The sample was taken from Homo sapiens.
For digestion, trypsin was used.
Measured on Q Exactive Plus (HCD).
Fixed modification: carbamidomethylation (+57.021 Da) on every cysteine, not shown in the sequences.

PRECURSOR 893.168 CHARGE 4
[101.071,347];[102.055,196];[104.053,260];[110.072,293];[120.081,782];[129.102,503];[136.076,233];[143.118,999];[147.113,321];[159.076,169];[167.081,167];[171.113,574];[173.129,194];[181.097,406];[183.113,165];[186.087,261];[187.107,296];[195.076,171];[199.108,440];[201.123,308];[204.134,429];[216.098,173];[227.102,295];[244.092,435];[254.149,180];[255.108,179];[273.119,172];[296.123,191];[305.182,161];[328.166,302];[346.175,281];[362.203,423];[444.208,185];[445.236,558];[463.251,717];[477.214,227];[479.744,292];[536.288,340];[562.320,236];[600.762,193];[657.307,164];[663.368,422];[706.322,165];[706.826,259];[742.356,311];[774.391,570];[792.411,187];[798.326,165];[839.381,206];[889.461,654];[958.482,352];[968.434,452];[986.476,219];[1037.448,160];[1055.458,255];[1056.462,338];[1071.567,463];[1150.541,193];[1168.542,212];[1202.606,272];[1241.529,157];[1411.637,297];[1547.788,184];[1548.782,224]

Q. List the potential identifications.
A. GISEDSHLESLQDVGQSAAPTFMIS[+79.9663]PETVTGTGK
ID confidence: 0.99

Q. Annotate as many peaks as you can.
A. 101.071 [imm(Q)]; 102.055 [imm(E)]; 104.053 [imm(M)]; 110.072 [imm(H)]; 120.081 [imm(F)]; 129.102 [y1-H2O]; 143.118 [a2]; 147.113 [y1]; 159.076 [internal SA]; 171.113 [b2]; 173.129 [internal IS-CO]; 181.097 [internal PT-H2O]; 183.113 [internal IS-H2O]; 186.087 [internal GQ]; 187.107 [y2-NH3]; 199.108 [internal PT]; 201.123 [internal IS]; 204.134 [y2]; 216.098 [internal QS]; 227.102 [internal PE]; 244.092 [internal QD]; 255.108 [internal GQS-H2O]; 273.119 [internal GQS]; 305.182 [y3]; 328.166 [internal PTF-H2O]; 346.175 [internal PTF]; 362.203 [y4]; 444.208 [internal SLQD]; 445.236 [y9²⁺]; 463.251 [y5]; 477.214 [internal PTFM]; 479.744 [y10-H3PO4²⁺]; 536.288 [y11-H3PO4²⁺]; 562.320 [y6]; 663.368 [y7]; 706.322 [b13²⁺]; 706.826 [b13²⁺ isotope]; 774.391 [y8-H2O]; 792.411 [y8]; 839.381 [b8]; 889.461 [y9]; 958.482 [y10-H3PO4]; 968.434 [b9]; 1037.448 [b10-H2O]; 1055.458 [b10]; 1056.462 [y10]; 1071.567 [y11-H3PO4]; 1150.541 [b11-H2O]; 1168.542 [b11]; 1202.606 [y12-H3PO4]; 1411.637 [b13]; 1547.788 [y15-H3PO4]; 1548.782 [y15-H3PO4 isotope]